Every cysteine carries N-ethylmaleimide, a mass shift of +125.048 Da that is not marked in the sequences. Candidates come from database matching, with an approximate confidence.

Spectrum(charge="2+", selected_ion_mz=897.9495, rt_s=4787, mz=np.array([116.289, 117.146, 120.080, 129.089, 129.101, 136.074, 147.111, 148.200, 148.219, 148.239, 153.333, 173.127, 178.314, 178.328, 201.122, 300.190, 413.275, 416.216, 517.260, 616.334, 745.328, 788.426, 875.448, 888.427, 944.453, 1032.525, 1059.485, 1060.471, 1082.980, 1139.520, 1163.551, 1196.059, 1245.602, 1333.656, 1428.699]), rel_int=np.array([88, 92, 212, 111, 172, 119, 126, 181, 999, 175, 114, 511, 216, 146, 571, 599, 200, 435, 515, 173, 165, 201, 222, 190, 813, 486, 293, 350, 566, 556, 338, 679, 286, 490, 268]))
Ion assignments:
y1 147.111
y4 416.216
y5 517.260
y6 616.334
y10 1032.525
y11 1163.551
y13 1333.656
y1-18 129.101
F immonium 120.080
Candidate peptides:
1. GFGSLGLMSSELVTPDGK (prob. 90%)
Mods: none
Molecular formula: C78H127N19O27S
Calculated monoisotopic mass: 1793.8870 Da
Error: -1.4 ppm
Matched intensity: 25%
Backbone bonds with an ion: 7 of 17
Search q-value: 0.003
Cleavage: one end was not made by the enzyme

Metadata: Species in the dataset: Yarrowia lipolytica and Rhodotorula toruloides. Conditions of this sample: strain: IFO0880; material: cells; method: label-free data-dependent acquisition, Orbitrap Fusion Lumos. Proteins were subjected to digestion with trypsin. The method of fragmentation was HCD.